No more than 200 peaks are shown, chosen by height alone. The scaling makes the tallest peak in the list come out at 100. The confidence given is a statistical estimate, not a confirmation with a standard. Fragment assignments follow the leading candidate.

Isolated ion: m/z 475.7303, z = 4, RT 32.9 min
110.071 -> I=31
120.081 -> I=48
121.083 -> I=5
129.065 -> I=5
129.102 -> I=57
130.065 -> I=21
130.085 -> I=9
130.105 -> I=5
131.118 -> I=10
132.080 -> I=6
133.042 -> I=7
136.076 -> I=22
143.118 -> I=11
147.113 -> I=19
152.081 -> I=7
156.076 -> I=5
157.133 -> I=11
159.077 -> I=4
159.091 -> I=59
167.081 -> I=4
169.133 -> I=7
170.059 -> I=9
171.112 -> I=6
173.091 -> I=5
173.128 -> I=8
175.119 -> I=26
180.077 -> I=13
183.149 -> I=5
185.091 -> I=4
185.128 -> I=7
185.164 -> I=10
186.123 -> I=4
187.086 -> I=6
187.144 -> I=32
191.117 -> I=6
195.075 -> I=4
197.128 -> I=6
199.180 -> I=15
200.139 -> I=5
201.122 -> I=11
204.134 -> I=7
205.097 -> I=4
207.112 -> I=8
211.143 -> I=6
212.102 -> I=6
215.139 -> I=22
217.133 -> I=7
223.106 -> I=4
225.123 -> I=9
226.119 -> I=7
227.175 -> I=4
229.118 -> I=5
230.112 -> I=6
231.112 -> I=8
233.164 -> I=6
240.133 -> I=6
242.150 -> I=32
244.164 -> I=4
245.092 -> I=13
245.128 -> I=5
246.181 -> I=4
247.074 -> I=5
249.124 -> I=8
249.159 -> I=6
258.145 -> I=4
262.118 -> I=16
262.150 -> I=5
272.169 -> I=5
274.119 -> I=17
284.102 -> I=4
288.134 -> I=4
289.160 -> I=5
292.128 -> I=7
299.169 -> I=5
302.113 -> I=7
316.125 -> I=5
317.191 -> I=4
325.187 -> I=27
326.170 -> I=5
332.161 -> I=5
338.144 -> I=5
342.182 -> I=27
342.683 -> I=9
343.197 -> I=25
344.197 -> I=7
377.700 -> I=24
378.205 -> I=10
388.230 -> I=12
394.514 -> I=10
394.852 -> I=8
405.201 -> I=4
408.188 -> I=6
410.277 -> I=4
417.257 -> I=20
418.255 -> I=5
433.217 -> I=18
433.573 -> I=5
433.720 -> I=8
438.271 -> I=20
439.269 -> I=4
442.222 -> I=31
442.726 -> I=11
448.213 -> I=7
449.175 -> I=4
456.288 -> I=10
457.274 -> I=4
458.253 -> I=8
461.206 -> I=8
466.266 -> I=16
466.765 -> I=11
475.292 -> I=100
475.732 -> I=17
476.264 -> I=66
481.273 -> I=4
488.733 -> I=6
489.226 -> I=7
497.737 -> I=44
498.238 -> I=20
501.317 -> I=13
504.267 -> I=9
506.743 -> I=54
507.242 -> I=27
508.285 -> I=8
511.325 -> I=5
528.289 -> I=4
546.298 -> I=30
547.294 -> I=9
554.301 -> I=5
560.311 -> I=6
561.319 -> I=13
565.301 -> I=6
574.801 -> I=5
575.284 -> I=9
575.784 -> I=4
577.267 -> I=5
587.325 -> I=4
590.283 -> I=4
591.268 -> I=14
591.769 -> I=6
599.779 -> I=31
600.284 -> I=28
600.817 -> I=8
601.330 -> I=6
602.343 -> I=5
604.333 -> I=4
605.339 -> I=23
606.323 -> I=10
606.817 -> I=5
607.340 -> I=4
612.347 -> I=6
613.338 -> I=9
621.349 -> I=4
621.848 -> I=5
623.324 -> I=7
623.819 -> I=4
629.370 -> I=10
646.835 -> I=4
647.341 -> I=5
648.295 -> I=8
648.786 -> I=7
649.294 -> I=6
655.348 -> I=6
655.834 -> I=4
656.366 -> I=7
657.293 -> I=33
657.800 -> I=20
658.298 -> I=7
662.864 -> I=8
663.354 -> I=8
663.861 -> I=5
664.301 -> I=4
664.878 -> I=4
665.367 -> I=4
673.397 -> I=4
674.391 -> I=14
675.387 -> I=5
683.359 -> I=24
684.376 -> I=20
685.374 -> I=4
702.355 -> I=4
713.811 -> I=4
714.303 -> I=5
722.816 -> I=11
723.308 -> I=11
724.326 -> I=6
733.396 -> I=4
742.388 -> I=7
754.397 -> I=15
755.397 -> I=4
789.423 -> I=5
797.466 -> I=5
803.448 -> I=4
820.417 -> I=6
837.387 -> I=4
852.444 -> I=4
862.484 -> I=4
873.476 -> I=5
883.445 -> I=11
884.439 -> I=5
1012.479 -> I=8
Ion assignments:
175.119 → y1
289.160 → y2
417.257 → y3
546.298 → y4
683.359 → y5
342.182 → y5 2+
754.397 → y6
377.700 → y6 2+
883.445 → y7
442.222 → y7 2+
1012.479 → y8
506.743 → y8 2+
599.779 → y9 2+
657.293 → y10 2+
722.816 → y11 2+
242.150 → b2
343.197 → b3
587.325 → b5
702.355 → b6
528.289 → y4-H2O
433.217 → y7-H2O 2+
497.737 → y8-H2O 2+
591.268 → y9-NH3 2+
648.295 → y10-H2O 2+
648.786 → y10-NH3 2+
713.811 → y11-H2O 2+
714.303 → y11-NH3 2+
225.123 → b2-NH3
325.187 → b3-H2O
326.170 → b3-NH3
438.271 → b4-H2O
475.732 → precursor 4+
187.144 → int TL-CO
197.128 → int TL-H2O
212.102 → int QT-H2O
215.139 → int TL
230.112 → int QT
240.133 → int EK-H2O
247.074 → int MD
258.145 → int EK
274.119 → int DW-CO
302.113 → int DW
338.144 → int EAH
461.206 → int TLMD
110.071 → imm H
159.091 → imm W
342.683 → y5 2+ 13C
344.197 → b3 13C
378.205 → y6 2+ 13C
433.720 → y7-H2O 2+ 13C
442.726 → y7 2+ 13C
498.238 → y8-H2O 2+ 13C
507.242 → y8 2+ 13C
591.769 → y9-NH3 2+ 13C
600.284 → y9 2+ 13C
649.294 → y10-NH3 2+ 13C
657.800 → y10 2+ 13C
658.298 → y10 2+ 13C2
755.397 → y6 13C
Sequence: LQTLMDWEEAHEKNR [0.99]
Modifications: none; Molecular formula: C81H126N24O27S; Calculated mass: 1898.8945 Da; Error: -1.3 ppm; Explained intensity: 44%; Observed mass: 1898.892 Da; Stretches of unproven order: L1-Q2

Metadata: Sample details: run type: standard. Fragmentation was done with HCD. The peptides are synthetic standards.